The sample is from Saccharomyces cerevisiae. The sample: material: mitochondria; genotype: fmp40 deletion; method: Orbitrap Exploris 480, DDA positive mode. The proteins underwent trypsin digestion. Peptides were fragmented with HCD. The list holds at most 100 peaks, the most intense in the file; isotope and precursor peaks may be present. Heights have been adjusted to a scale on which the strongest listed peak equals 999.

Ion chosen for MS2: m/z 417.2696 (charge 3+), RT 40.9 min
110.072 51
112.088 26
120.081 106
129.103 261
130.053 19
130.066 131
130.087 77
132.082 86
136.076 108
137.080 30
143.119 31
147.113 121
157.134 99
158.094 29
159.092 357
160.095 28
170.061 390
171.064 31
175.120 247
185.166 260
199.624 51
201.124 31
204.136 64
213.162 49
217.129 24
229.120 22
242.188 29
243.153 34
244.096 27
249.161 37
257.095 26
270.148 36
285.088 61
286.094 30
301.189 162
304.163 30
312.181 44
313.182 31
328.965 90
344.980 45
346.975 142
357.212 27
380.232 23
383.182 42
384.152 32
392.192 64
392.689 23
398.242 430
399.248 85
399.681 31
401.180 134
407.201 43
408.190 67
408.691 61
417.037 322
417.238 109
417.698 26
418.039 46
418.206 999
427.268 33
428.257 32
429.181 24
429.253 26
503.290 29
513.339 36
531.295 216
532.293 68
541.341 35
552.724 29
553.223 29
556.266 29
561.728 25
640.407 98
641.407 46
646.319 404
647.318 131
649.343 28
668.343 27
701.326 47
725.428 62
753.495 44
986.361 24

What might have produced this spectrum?
IVALKDIVPPGK (confidence 99%)

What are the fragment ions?
y1-H2O at 129.103, y1-NH3 at 130.087, y1 at 147.113, a2 at 185.166, y4++ at 199.624, y2 at 204.136, b2 at 213.162, y5++ at 249.161, y3 at 301.189, y4-H2O at 380.232, y4 at 398.242, y4 M+1 at 399.248, y8++ at 427.268, b6 at 640.407, b6 M+1 at 641.407, y7 at 725.428, b7 at 753.495

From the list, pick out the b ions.
b2, b6 and b7.

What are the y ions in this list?
y1, y2, y3, y4, y5, y7 and y8.

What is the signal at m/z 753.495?
The annotation at m/z 753.495 is b7, which stands for the first 7 residues (IVALKDI), charge 1+.

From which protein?
Mitochondrial import receptor subunit TOM22 (TOM22, P49334), residues 62 to 73.